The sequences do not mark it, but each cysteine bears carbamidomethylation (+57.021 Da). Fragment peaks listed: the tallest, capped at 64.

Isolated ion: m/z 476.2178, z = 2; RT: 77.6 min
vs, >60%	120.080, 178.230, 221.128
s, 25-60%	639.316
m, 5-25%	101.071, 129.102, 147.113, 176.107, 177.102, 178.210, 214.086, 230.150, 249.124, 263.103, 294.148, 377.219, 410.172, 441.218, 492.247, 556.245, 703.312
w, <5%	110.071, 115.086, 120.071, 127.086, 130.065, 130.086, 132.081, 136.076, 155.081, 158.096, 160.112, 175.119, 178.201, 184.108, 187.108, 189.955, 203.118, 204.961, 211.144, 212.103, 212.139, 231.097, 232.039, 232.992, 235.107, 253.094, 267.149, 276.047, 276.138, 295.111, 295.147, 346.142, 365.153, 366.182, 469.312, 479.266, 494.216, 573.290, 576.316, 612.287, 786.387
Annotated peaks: 147.11 y1, 294.15 y2, 441.22 y3, 556.25 y4, 703.31 y5, 249.12 b2, 129.10 y1-H2O, 130.09 y1-NH3, 230.15 y2-CH4SO, 276.14 y2-H2O, 377.22 y3-CH4SO, 492.25 y4-CH4SO, 639.32 y5-CH4SO, 786.39 y6-CH4SO, 221.13 a2, 410.17 int. FFD, 120.08 F immonium
Leading candidate: TFFDFM[Oxidation]K
ID confidence: 99%
Next best: none
Formula: C46H62N8O12S | Calculated mass: 950.4208 Da | Share of listed intensity explained: 58% | Backbone bonds with an ion: 5 of 6 | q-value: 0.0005

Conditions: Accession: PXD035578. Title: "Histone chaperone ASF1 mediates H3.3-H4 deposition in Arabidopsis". Taxon: Arabidopsis thaliana. Sample conditions: strain: Col-0; method: IP-MS, 140 min gradient, Orbitrap. Digestion enzyme: trypsin. The peptide ions were fragmented by HCD.